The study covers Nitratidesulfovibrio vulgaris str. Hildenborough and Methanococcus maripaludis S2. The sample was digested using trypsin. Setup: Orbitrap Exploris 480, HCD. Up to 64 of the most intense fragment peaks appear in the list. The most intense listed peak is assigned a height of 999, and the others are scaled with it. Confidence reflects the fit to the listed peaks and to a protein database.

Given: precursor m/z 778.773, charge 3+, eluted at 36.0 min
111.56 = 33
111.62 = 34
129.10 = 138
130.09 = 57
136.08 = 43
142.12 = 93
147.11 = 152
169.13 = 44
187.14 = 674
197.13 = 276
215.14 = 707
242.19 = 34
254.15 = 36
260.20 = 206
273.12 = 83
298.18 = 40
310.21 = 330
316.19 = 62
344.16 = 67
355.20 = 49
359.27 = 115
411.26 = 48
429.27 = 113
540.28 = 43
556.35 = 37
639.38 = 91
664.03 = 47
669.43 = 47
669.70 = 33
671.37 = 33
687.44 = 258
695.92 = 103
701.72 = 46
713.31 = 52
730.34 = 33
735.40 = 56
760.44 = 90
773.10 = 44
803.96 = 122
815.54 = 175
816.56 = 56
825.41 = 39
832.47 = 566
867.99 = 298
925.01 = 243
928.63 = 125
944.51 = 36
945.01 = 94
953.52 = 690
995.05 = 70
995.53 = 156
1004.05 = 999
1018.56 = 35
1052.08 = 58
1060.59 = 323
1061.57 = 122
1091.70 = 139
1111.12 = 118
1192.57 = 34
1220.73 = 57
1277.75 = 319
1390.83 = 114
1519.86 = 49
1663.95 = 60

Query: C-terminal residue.
Residue: lysine (K).

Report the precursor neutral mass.
2333.297 Da = 3 × (m/z − 1.00728).

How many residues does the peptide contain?
23 residues in total.

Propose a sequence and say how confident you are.
ITITGNAGSELGEYLKGGTIVIK
P(correct): 99%

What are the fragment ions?
129.10 = y1-H2O; 130.09 = y1-NH3; 136.08 = immonium Y; 147.11 = y1; 187.14 = a2; 197.13 = b2-H2O; 215.14 = b2; 242.19 = y2-H2O; 260.20 = y2; 273.12 = internal TGN; 310.21 = b3-H2O; 344.16 = internal TGNA; 359.27 = y3; 411.26 = b4-H2O; 429.27 = b4; 639.38 = y12 2+; 669.43 = y7-H2O; 669.70 = y20 3+; 671.37 = b7; 687.44 = y7; 695.92 = y13 2+; 760.44 = y14 2+; 773.10 = prec-NH3 3+; 803.96 = y15 2+; 815.54 = y8; 832.47 = y16 2+; 867.99 = y17 2+; 925.01 = y18 2+; 928.63 = y9; 944.51 = y19-H2O 2+; 945.01 = y19-NH3 2+; 953.52 = y19 2+; 995.53 = y20-NH3 2+; 1004.05 = y20 2+; 1052.08 = y21-NH3 2+; 1060.59 = y21 2+; 1111.12 = y22 2+; 1220.73 = y11; 1277.75 = y12; 1390.83 = y13